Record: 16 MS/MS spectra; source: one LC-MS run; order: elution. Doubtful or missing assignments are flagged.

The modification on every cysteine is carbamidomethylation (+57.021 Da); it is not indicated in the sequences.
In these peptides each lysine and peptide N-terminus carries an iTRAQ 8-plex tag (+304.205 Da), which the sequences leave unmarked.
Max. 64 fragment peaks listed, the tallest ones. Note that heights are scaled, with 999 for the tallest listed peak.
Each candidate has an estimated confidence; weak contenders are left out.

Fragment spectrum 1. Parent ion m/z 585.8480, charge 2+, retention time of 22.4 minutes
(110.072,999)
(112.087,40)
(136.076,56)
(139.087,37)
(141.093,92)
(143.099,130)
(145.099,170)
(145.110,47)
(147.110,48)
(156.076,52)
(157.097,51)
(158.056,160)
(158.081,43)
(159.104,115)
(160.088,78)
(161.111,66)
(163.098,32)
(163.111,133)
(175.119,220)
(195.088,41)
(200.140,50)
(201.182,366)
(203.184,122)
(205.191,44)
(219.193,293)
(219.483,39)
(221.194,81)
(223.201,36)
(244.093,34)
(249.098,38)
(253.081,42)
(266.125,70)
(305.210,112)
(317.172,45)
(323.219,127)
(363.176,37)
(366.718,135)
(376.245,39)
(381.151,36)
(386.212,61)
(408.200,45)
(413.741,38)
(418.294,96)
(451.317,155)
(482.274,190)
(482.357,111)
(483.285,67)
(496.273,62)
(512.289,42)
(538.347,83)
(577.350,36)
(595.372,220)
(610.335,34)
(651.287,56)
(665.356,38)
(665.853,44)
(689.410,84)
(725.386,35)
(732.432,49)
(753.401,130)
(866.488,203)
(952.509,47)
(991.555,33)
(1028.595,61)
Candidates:
  IGVDHVAR	leaning
Identified fragments:
110.072,Imm-H
112.087,Imm-R-17
175.119,y1
305.210,whole tag
413.741,b5^2+
418.294,b1
482.274,y4
689.410,b4
753.401,y7

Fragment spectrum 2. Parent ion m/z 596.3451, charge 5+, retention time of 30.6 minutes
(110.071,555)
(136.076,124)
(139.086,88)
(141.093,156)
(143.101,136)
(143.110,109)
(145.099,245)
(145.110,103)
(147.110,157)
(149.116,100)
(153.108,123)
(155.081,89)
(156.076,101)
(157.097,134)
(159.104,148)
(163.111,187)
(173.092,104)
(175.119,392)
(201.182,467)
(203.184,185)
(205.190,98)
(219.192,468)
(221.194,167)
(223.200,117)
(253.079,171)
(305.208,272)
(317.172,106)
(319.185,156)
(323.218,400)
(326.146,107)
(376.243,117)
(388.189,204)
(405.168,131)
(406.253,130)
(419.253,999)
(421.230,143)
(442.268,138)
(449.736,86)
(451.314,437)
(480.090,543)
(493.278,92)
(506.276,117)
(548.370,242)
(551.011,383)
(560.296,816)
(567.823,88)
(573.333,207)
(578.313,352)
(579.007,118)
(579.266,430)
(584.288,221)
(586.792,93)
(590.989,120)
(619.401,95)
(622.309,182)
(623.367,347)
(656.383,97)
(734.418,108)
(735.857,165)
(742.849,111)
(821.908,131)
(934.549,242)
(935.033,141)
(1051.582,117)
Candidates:
  NPGPNNLVPQKPLHEDAPK	fairly confident
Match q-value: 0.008
Organism: Penaeus vannamei
Identified fragments:
110.071,Imm-H
326.146,int PNN
419.253,b1
451.314,y1
548.370,y2
573.333,b3
619.401,y3
623.367,y11^3+
656.383,y12^3+
934.549,y11^2+

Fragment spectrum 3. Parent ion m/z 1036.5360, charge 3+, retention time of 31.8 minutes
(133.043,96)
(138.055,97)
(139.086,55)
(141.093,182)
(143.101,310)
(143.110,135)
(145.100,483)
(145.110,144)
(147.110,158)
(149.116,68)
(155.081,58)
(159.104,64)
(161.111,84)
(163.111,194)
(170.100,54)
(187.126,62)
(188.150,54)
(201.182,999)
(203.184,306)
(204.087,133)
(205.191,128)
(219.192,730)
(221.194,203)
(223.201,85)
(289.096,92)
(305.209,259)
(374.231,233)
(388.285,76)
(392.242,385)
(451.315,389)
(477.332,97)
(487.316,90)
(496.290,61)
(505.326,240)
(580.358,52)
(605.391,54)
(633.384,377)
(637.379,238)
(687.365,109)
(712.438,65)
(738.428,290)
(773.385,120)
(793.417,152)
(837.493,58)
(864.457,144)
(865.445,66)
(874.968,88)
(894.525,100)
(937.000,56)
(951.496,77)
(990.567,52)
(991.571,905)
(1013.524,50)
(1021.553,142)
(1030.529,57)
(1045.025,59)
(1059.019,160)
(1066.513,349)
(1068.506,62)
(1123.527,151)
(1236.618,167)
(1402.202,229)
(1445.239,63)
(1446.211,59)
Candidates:
  SLQCASDGLCQCKPGVTGEK	confident
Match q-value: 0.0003
Organism: Penaeus vannamei
Identified fragments:
133.043,Imm-C(cam)
155.081,int PG
289.096,int QC
305.209,whole tag
392.242,b1
451.315,y1
477.332,a2
487.316,b2-18
496.290,y7^2+
505.326,b2
580.358,y2
605.391,a3
633.384,b3
637.379,y3
712.438,y8^2+
738.428,y4
793.417,b4
837.493,y5
864.457,b5
894.525,y6
951.496,b6
991.571,y7
1021.553,y13^2+
1030.529,precursor-18^3+
1059.019,b13^2+
1066.513,b7
1123.527,b8
1236.618,b9

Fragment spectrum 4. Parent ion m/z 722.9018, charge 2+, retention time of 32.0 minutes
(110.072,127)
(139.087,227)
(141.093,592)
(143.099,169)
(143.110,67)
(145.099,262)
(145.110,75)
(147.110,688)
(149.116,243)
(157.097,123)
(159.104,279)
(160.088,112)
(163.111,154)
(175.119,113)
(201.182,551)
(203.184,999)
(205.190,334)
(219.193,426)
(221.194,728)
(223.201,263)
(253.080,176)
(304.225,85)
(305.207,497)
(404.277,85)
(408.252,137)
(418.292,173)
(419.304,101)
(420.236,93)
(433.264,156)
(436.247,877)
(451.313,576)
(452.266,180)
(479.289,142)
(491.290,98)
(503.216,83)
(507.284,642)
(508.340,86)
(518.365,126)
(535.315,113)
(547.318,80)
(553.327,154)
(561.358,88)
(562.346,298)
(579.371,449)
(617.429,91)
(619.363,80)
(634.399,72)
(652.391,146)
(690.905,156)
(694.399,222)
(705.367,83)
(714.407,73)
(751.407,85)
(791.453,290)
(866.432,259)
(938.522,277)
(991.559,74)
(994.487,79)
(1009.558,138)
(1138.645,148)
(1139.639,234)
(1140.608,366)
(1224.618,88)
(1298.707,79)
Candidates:
  MAPFDQK	confident
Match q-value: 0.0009
Identified fragments:
408.252,a1
436.247,b1
451.313,y1
479.289,a2
507.284,b2
561.358,y2-18
562.346,y2-17
579.371,y2
694.399,y3
751.407,b4
866.432,b5
938.522,y5
991.559,y6-18
994.487,b6
1009.558,y6

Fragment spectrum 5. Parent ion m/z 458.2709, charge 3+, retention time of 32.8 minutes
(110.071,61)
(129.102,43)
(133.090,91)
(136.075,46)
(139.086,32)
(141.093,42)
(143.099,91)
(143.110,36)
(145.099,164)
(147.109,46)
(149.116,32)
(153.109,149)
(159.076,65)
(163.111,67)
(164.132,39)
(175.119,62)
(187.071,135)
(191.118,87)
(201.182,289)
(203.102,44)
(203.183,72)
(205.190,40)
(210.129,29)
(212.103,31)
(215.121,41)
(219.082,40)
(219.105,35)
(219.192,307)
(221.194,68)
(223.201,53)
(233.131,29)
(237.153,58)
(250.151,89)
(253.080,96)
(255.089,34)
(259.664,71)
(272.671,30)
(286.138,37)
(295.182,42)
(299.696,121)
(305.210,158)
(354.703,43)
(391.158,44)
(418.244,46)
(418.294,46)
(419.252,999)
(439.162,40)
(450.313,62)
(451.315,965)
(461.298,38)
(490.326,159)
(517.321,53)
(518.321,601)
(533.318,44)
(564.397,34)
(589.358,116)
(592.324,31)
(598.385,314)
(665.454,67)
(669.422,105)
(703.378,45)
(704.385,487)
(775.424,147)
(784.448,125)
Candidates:
  NVADAFK	confident
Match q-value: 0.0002
Organism: Penaeus vannamei
Identified fragments:
159.076,int AD-28
187.071,int AD
286.138,int VAD
299.696,y2^2+
305.210,whole tag
419.252,b1
451.315,y1
490.326,a2
518.321,b2
589.358,b3
598.385,y2
669.422,y3
704.385,b4
775.424,b5
784.448,y4

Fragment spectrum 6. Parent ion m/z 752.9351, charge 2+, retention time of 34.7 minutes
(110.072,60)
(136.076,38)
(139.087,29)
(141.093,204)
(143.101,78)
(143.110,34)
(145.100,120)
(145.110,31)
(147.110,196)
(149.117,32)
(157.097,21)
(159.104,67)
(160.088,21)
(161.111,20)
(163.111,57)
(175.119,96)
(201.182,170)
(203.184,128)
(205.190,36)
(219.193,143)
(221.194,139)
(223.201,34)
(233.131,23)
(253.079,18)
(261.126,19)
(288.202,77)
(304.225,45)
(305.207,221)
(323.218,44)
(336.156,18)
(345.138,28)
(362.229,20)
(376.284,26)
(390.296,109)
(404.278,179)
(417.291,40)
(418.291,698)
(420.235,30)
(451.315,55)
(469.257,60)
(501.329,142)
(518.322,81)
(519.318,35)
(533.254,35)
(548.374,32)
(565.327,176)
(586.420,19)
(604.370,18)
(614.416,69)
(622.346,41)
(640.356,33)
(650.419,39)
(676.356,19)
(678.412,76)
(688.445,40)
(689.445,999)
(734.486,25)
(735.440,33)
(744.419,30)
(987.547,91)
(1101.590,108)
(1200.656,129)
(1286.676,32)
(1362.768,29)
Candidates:
  VNPTLATSEIR	fairly confident
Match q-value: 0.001
Organism: Penaeus vannamei
Identified fragments:
175.119,y1
288.202,y2
376.284,a1
404.278,b1
518.322,b2
676.356,y6
744.419,precursor-17^2+
987.547,y9
1101.590,y10

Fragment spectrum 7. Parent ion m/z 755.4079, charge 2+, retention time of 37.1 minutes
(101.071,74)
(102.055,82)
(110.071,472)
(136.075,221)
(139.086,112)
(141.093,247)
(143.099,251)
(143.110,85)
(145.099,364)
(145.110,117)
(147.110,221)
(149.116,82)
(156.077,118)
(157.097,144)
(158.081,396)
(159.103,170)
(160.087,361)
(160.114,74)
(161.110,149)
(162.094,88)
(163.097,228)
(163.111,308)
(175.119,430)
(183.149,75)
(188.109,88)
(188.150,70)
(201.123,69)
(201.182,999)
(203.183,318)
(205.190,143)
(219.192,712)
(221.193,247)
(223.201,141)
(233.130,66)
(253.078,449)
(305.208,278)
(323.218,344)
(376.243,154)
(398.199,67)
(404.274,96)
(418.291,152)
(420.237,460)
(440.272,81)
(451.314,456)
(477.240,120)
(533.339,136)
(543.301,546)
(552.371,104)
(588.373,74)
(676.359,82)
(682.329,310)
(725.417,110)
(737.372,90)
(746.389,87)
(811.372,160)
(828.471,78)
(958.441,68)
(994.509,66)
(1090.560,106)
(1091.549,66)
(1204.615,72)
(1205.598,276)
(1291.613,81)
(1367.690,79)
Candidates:
  DFDEFTK	fairly confident
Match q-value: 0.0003
Organism: Penaeus vannamei
Identified fragments:
102.055,Imm-E
305.208,whole tag
420.237,b1
451.314,y1
682.329,b3
746.389,precursor-18^2+
811.372,b4
828.471,y4
958.441,b5
1090.560,y6

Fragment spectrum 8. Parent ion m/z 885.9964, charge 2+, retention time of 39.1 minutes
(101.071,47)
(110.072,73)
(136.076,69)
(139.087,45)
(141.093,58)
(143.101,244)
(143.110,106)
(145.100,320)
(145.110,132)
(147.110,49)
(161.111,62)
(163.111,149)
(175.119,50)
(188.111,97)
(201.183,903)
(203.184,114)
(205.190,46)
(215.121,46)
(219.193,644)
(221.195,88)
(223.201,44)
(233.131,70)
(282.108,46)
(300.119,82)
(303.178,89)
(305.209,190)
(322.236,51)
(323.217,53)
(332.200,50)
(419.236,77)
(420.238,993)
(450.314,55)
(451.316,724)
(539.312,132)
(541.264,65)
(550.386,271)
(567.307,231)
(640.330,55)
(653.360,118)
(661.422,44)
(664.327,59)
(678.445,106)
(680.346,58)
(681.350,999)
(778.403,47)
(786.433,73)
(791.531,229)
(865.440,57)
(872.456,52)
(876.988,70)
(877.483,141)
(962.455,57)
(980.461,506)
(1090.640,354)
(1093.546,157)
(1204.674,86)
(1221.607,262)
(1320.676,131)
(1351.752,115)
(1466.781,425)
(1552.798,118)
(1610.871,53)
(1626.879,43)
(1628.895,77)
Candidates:
  DFNPSDLQVK	confident
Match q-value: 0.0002
Organism: Penaeus vannamei
Identified fragments:
101.071,Imm-Q
282.108,int PSD-18
300.119,int PSD
420.238,b1
451.316,y1
539.312,a2
541.264,int PSDLQ
550.386,y2
567.307,b2
640.330,int PSDLQV
653.360,a3
661.422,y3-17
664.327,b3-17
678.445,y3
681.350,b3
778.403,b4
791.531,y4
865.440,b5
876.988,precursor-18^2+
877.483,precursor-17^2+
962.455,b6-18
980.461,b6
1090.640,y7
1093.546,b7
1204.674,y8
1221.607,b8
1320.676,b9
1351.752,y9

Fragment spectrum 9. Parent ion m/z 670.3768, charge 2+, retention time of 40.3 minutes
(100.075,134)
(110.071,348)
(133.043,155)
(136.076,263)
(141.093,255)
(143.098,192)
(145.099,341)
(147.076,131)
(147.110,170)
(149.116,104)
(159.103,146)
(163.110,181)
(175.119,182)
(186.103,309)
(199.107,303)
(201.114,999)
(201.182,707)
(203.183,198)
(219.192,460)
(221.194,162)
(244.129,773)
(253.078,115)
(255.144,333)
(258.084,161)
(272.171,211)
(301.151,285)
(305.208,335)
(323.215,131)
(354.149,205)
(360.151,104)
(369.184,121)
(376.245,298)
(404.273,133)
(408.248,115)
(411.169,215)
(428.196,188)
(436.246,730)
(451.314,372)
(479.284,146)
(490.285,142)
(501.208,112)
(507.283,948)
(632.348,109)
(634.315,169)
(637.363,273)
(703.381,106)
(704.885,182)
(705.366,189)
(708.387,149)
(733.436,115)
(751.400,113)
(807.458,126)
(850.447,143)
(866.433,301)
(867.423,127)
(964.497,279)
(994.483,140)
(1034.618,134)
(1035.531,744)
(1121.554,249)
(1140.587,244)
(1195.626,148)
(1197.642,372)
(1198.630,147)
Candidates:
  ANFAVFNPR	confident
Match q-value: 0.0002
Organism: Penaeus vannamei
Identified fragments:
175.119,y1
255.144,y2-17
272.171,y2
305.208,whole tag
369.184,y3-17
376.245,b1
490.285,b2
632.348,y5
637.363,b3
703.381,y6
708.387,b4
807.458,b5
850.447,y7
964.497,y8

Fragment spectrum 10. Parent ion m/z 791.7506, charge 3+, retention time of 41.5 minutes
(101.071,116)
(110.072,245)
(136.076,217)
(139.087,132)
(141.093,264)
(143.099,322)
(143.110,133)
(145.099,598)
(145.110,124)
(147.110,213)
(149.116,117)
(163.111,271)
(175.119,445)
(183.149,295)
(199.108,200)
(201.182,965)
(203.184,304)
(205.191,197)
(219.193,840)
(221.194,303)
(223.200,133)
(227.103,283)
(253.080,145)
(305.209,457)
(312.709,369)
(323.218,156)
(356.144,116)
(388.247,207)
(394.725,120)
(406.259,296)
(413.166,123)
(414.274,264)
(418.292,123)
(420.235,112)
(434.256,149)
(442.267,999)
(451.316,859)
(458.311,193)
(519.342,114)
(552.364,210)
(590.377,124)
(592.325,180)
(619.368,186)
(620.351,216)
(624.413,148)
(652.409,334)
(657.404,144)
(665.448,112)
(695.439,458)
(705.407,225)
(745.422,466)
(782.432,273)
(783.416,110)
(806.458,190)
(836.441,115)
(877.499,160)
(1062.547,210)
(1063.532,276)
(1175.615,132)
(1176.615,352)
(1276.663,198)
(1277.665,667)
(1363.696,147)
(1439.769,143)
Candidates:
  ESALTAGQNIDCNPFK	confident
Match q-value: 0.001
Organism: Penaeus vannamei
Identified fragments:
101.071,Imm-Q
406.259,a1
434.256,b1
451.316,y1
592.325,b3
695.439,y3
705.407,b4
806.458,b5
877.499,b6
1176.615,b9
Probably co-isolated: TIAMDGTEGLIR (2+, m/z 790.93): y1 175.119, y4 458.311, b2 519.342, b3 590.377, y7 745.422, y11 1175.615

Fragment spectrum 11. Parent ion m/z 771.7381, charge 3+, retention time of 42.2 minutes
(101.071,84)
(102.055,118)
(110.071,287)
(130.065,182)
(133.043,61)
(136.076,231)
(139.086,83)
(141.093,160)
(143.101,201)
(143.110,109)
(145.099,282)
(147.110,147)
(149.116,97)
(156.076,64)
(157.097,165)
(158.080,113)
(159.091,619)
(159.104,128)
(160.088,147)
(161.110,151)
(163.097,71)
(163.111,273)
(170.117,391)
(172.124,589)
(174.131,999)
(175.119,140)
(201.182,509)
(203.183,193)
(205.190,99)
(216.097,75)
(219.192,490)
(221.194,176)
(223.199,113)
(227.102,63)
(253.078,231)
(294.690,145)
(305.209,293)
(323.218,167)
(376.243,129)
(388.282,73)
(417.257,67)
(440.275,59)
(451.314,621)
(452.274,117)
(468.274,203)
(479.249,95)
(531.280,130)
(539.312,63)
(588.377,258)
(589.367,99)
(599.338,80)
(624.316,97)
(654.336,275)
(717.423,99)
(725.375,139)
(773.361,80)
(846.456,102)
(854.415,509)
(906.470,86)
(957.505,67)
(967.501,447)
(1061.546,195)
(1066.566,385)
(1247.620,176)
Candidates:
  YADAELVWSQEEHK	confident
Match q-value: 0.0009
Organism: Penaeus vannamei
Identified fragments:
101.071,Imm-Q
102.055,Imm-E
110.071,Imm-H
136.076,Imm-Y
159.091,Imm-W
294.690,y2^2+
305.209,whole tag
440.275,a1
451.314,y1
468.274,b1
479.249,y5-17^2+
531.280,y6^2+
539.312,b2
588.377,y2
624.316,y7^2+
654.336,b3
717.423,y3
725.375,b4
846.456,y4
854.415,b5
967.501,b6
1061.546,y6
1066.566,b7
1247.620,y7

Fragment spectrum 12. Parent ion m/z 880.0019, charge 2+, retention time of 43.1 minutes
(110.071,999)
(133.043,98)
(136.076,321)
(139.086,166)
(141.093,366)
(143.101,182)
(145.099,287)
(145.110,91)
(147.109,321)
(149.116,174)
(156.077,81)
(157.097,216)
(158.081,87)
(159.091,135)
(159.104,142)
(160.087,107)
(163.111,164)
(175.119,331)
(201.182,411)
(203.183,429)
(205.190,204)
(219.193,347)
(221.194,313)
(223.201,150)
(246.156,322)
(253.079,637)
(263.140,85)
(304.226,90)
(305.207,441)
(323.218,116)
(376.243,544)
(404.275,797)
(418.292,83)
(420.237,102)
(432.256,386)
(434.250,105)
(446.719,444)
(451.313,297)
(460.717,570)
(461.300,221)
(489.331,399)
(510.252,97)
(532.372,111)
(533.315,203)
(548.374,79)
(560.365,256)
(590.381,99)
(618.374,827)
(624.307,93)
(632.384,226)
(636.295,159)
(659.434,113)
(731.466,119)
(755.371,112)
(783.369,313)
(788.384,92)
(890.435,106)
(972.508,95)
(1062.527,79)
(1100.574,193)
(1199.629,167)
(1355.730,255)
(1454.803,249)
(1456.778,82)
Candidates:
  VGVVGAALGSPDASVR	confident
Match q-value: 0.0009
Identified fragments:
175.119,y1
404.275,b1
432.256,y4
461.300,b2
532.372,a3
560.365,b3
659.434,b4
788.384,y8
972.508,y10
1100.574,y12
1199.629,y13
1355.730,y15

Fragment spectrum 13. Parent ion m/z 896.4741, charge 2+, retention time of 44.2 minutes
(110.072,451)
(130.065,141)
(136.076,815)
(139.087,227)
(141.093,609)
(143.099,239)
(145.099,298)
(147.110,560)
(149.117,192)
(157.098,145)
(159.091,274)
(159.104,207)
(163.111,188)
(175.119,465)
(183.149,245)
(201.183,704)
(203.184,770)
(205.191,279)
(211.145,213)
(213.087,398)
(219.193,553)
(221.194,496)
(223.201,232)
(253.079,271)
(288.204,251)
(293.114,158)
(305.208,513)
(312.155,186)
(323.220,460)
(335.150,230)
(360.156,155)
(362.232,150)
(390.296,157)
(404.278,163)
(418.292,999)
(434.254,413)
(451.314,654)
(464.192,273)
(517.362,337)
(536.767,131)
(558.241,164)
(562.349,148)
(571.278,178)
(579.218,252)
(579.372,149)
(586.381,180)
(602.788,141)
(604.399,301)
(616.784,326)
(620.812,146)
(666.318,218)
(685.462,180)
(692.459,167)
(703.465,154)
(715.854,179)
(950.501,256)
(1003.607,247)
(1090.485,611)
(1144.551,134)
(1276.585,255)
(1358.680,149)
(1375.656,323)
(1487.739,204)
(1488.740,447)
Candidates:
  ETLFHQEWEIR	fairly confident
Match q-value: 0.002
Organism: Penaeus vannamei
Identified fragments:
110.072,Imm-H
159.091,Imm-W
175.119,y1
288.204,y2
434.254,b1
620.812,y9-17^2+
1144.551,y8
1358.680,y10

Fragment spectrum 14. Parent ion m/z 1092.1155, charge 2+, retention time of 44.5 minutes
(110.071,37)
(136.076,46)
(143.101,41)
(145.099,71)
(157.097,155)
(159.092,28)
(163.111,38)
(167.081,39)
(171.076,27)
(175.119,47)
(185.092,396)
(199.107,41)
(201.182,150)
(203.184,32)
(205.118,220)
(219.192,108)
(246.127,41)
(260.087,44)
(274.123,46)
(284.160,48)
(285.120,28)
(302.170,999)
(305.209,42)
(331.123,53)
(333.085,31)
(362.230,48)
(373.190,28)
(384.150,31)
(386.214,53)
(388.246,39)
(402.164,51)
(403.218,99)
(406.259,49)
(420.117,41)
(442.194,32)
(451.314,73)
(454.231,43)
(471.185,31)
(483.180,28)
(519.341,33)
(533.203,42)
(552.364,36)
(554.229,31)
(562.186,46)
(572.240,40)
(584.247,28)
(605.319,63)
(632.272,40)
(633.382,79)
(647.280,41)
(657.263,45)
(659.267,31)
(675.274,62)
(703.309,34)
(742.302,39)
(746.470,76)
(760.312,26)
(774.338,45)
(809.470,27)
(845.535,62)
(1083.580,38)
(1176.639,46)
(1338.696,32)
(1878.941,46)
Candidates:
  TLNLVSEDVVEQTK	fairly confident
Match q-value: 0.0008
Organism: Penaeus vannamei
Identified fragments:
305.209,whole tag
406.259,b1
451.314,y1
519.341,b2
552.364,y2
633.382,b3
746.470,b4
809.470,y4
845.535,b5
1176.639,b8
1338.696,y9

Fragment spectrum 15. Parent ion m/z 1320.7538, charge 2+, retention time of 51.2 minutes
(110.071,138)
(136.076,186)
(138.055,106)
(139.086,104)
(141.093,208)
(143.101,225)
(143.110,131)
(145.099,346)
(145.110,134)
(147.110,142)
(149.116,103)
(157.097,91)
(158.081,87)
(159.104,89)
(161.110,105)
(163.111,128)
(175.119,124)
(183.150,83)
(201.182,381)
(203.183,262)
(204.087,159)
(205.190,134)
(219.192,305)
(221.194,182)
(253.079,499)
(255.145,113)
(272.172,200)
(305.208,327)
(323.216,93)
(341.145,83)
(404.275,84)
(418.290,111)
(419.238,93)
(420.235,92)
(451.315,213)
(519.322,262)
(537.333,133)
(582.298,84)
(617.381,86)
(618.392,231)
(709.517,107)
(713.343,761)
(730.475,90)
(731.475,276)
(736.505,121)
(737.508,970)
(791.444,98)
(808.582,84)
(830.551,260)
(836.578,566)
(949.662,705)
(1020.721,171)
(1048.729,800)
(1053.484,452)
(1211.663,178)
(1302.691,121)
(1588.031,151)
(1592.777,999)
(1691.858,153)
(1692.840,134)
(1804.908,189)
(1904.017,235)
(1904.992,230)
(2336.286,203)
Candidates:
  KVLVPTEIVPQDMYFPR	confident
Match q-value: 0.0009
Organism: Penaeus vannamei
Identified fragments:
136.076,Imm-Y
175.119,y1
255.145,y2-17
272.172,y2
341.145,int PQD
419.238,y3
582.298,y4
709.517,a1
713.343,y5
737.508,b1
808.582,a2
836.578,b2
949.662,b3
1048.729,b4
1053.484,y8
1588.031,b9
1592.777,y13
1691.858,y14
1804.908,y15
1904.017,y16

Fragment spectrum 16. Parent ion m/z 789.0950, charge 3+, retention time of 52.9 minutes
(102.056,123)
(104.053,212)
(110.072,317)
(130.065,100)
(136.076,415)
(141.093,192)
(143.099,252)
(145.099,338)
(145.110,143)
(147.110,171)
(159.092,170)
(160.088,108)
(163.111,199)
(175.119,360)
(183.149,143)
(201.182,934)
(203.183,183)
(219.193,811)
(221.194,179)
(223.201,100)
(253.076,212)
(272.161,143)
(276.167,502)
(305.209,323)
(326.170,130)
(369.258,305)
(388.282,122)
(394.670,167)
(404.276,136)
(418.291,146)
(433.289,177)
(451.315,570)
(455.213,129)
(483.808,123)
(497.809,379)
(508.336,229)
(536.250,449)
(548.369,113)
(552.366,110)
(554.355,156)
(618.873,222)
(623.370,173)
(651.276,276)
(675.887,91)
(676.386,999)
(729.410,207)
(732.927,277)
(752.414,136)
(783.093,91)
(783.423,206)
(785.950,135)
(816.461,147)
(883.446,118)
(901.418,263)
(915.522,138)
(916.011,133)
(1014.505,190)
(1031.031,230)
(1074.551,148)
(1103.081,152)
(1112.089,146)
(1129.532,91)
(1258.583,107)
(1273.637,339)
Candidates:
  KQELEDILHDMETR	confident
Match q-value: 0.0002
Organism: Penaeus vannamei
Identified fragments:
102.056,Imm-E
104.053,Imm-M
110.072,Imm-H
175.119,y1
276.167,y2
369.258,b1^2+
394.670,y6^2+
433.289,b2^2+
497.809,b3^2+
536.250,y4
554.355,b4^2+
618.873,b5^2+
651.276,y5
676.386,b6^2+
732.927,b7^2+
783.093,precursor-18^3+
783.423,precursor-17^3+
901.418,y7
915.522,b10^2+
1014.505,y8
1129.532,y9
1258.583,y10

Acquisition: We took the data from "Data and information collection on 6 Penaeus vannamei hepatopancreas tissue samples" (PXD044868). The sample was prepared from Penaeus vannamei. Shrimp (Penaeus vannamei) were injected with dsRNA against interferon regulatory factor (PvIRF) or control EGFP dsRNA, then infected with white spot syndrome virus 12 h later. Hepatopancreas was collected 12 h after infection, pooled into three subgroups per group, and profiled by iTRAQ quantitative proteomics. Conditions of this sample: material: hepatopancreas; treatment: white spot syndrome virus infection; time: 12 h post infection. Proteins were subjected to digestion with trypsin. Recorded on Q Exactive HF.